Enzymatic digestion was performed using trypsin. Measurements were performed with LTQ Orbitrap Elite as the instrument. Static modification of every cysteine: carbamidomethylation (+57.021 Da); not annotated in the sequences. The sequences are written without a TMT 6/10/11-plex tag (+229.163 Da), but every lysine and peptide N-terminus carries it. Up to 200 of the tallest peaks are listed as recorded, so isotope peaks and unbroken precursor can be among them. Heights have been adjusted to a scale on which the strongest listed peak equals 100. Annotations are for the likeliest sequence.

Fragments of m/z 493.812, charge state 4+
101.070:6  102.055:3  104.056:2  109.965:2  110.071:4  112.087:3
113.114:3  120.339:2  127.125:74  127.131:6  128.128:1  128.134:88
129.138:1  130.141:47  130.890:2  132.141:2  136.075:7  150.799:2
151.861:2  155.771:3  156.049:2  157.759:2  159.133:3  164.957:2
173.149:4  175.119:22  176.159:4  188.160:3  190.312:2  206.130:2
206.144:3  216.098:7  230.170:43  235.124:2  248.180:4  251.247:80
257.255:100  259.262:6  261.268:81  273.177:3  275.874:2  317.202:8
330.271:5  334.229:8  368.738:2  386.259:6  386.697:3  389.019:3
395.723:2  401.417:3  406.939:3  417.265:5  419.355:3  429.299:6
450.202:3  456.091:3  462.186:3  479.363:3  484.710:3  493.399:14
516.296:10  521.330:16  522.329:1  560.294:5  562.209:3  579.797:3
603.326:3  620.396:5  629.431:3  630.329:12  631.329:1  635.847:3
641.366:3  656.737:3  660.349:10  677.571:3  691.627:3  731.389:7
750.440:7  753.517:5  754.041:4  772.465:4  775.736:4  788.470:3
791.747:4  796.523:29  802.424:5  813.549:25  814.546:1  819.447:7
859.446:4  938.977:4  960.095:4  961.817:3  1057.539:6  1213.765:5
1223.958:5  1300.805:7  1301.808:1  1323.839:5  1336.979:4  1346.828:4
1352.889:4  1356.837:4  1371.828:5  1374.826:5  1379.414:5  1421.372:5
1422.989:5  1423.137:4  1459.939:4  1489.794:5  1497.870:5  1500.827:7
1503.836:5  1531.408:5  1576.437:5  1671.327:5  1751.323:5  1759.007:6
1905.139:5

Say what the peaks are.
175.119: y1 +R; 813.549: y5; 317.202: b1 +S; 516.296: b3 +QA; 603.326: b4 +S; 660.349: b5 +G; 731.389: b6 +A; 802.424: b7 +A; 796.523: y5-NH3; 417.265: a2; 101.070: immonium Q; 112.087: immonium R-NH3; 230.170: cleaved tag; 127.125: reporter ion; 127.131: reporter ion; 128.128: reporter ion; 128.134: reporter ion; 129.138: reporter ion; 130.141: reporter ion; 814.546: y5 isotope

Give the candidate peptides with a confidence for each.
SQASGAAKPAIKR - 0.99